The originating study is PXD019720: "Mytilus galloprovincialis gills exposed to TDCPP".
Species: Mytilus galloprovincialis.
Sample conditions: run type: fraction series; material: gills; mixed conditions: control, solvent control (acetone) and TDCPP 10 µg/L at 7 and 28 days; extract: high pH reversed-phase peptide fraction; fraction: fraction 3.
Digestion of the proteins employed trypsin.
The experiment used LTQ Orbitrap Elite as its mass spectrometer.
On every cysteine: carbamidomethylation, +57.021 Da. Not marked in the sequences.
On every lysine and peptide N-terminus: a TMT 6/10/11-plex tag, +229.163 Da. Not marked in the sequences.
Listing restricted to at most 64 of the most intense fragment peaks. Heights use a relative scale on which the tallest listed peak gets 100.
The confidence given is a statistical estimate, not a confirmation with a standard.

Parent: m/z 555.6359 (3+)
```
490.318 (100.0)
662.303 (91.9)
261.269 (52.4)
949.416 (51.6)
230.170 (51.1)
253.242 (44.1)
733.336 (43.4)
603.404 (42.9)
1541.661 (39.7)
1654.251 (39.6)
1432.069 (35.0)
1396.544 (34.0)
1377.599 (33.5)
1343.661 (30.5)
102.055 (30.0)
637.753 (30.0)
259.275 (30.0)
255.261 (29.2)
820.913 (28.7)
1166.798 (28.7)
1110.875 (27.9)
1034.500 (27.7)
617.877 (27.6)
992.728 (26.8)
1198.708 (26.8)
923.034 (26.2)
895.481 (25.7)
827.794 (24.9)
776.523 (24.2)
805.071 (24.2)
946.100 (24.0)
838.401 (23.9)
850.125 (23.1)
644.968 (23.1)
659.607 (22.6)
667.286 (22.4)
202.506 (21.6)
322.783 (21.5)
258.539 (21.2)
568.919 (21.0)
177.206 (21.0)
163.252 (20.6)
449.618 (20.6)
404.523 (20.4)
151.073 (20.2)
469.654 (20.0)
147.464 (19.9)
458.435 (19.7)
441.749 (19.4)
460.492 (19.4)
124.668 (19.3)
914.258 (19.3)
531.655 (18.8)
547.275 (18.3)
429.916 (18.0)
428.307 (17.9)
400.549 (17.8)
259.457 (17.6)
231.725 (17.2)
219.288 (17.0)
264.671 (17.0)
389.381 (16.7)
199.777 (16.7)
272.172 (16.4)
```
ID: AMDDASEILNK 0.99
PTMs: only the fixed ones
Calculated mass: 1663.8857 Da
Matched intensity: 24%
Bonds covered: 6 of 10
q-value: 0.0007
Source protein: MICOS complex subunit MIC60 (MGAL_10B032260, A0A8B6F587)
Position in protein: 232-242
Species: Mytilus galloprovincialis
Residues the ladder does not order: A1-D3, S6-E7, N10-K11
Fragment annotation:
490.318 → y(2)
603.404 → y(3)
547.275 → b(3)
662.303 → b(4)
733.336 → b(5)
949.416 → b(7)
102.055 → Imm-E
230.170 → cleaved tag